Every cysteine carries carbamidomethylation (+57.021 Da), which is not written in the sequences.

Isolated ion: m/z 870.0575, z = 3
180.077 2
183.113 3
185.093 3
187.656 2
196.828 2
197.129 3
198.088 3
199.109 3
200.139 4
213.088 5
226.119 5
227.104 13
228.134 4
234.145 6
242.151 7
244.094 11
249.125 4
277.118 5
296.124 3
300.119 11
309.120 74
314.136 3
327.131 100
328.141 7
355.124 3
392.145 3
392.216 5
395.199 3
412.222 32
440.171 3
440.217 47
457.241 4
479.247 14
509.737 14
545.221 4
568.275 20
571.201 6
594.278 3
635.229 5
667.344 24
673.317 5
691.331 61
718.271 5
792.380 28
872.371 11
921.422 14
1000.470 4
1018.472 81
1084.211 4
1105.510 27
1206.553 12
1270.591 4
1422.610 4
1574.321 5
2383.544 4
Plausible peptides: {"[-17.0265]-QSQIQVFEDGADTTSPETPDSSASK": 0.99}
PTMs: cyclisation to pyroglutamate on the N-terminus
Formula: C108H166N28O47
Mass error: +1.8 ppm
Share of listed intensity explained: 89%
Bonds covered: 15 of 24
From protein: Dynactin subunit 1 (DCTN1, Q14203)
Residues: 91-115
Fragment matches: 185.09 = int. SP, 199.11 = int. TP, 200.14 = int. QV-CO, 213.09 = int. PD, 227.10 = int. PE, 228.13 = int. QV, 234.15 = y2, 242.15 = int. QI, 244.09 = int. DGA, 249.13 = int. FE-CO, 277.12 = int. FE, 296.12 = int. SPE-H2O, 300.12 = int. PDS, 309.12 = b3-H2O, 314.14 = int. SPE, 327.13 = b3, 392.15 = int. FED, 392.22 = y4, 412.22 = a4, 440.22 = b4, 457.24 = int. SQIQ, 479.25 = y5, 509.74 = y10++, 545.22 = int. PDSSAS, 568.28 = b5, 594.28 = y6, 667.34 = b6, 673.32 = y7-H2O, 691.33 = y7, 792.38 = y8, 921.42 = y9, 1000.47 = y10-H2O, 1018.47 = y10, 1105.51 = y11, 1206.55 = y12, 1422.61 = y14

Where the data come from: The specimen is from Homo sapiens. Sample conditions: material: cultured colon cancer cells; method: Q Exactive LC-MS/MS. Protein cleavage by trypsin. Fragmentation | HCD.